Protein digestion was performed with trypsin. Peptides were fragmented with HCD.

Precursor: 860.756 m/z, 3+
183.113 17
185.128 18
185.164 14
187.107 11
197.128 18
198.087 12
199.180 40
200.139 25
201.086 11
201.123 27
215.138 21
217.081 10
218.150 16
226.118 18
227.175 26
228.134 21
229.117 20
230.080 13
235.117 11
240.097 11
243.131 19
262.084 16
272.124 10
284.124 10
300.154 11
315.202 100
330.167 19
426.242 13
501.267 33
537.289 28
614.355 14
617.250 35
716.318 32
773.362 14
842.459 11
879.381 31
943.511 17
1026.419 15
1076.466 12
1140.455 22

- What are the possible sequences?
  TDREDVYM(ox)NIEAALTDLIGEPAK
Match confidence: 0.99
Also possible: -

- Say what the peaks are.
  m/z 185.128: AL internal
m/z 197.128: LT-H2O internal
m/z 199.180: LI-CO internal
m/z 200.139: y2-H2O
m/z 201.086: EA internal
m/z 201.123: y2-NH3
m/z 215.138: LT internal
m/z 217.081: b2
m/z 218.150: y2
m/z 227.175: LI internal
m/z 228.134: NI internal
m/z 229.117: DL internal
m/z 243.131: IE internal
m/z 262.084: M(ox)N internal
m/z 272.124: EAA internal
m/z 284.124: GEP internal
m/z 300.154: IGE internal
m/z 315.202: y3
m/z 330.167: LTD internal
m/z 501.267: y5
m/z 614.355: y6
m/z 617.250: b5
m/z 716.318: b6
m/z 842.459: y8
m/z 879.381: b7
m/z 943.511: y9
m/z 1026.419: b8
m/z 1076.466: b9-CH4SO
m/z 1140.455: b9